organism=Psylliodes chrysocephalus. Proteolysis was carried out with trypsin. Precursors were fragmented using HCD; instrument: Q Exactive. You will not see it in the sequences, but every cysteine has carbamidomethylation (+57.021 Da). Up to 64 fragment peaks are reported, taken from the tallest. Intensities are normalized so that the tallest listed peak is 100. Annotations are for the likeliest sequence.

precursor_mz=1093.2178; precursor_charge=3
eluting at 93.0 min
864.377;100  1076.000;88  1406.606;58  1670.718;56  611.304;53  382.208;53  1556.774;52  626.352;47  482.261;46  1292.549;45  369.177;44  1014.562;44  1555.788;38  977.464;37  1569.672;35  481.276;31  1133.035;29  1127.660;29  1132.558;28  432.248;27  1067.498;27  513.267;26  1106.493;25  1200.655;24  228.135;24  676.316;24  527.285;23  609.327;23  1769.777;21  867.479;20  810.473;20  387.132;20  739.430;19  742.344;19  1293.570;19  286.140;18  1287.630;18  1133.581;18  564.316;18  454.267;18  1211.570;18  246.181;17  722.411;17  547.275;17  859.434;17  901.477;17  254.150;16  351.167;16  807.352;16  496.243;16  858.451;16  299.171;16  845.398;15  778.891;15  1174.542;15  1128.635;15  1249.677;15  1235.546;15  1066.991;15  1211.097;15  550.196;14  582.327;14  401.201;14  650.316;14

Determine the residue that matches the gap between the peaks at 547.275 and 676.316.
Difference 129.041, in line with glutamate (E) (residue mass 129.043).

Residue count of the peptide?
Length: 31 residues.

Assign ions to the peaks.
228.135: int LN; 246.181: y2; 254.150: int PGV; 286.140: b3; 299.171: int ALN; 382.208: int PGVQ; 432.248: y4; 481.276: int PGVQV; 496.243: b5-NH3; 513.267: b5; 547.275: y5; 582.327: int PGVQVT; 609.327: b6-NH3; 626.352: b6; 676.316: y6; 722.411: b7-NH3; 739.430: b7; 807.352: y7; 810.473: b8; 864.377: y8; 977.464: y9; 1014.562: b10; 1066.991: y20-H2O 2+; 1067.498: y20-NH3 2+; 1076.000: y20 2+; 1106.493: y10; 1127.660: b11; 1132.558: y21 2+; 1235.546: y11; 1292.549: y12; 1406.606: y13; 1569.672: y14; 1670.718: y15; 1769.777: y16

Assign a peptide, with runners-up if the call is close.
VDALNILAGFLPGVQVTYNGEEIGMEDGEVK - 0.99

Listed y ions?
y2, y4, y5, y6, y7, y8, y9, y10, y11, y12, y13, y14, y15, y16, y20 and y21.